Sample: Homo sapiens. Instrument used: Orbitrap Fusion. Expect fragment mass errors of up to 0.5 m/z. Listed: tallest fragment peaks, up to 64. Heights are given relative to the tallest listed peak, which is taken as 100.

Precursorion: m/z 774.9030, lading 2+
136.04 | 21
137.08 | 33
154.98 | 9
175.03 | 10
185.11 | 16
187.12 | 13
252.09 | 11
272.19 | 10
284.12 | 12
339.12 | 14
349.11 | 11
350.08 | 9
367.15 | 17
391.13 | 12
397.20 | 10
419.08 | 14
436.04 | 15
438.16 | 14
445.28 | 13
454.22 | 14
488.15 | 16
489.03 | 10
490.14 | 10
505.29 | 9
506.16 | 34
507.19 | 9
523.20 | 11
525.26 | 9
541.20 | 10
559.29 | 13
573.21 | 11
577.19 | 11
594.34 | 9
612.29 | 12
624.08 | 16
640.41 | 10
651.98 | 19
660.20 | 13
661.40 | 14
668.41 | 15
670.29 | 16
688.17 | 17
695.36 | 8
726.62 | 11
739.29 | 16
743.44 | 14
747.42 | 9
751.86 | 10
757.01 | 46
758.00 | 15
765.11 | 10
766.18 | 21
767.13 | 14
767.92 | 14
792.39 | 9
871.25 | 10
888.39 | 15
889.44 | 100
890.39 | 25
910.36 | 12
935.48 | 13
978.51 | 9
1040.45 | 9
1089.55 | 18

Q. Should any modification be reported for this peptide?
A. Yes, the peptide is modified: a heavy SILAC label on K14 and a heavy SILAC label on R15.

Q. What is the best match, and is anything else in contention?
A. GSSVESLPPTSEGK(+8)R(+10) (confidence 99%)

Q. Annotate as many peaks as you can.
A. 185.11 is y1, 445.28 is y8^2+, 594.34 is y5, 660.20 is b7, 695.36 is y6, 739.29 is b8-H2O, 757.01 is b8, 758.00 is b8 M+1, 766.18 is precursor-H2O^2+, 792.39 is y7, 889.44 is y8, 890.39 is y8 M+1, 1089.55 is y10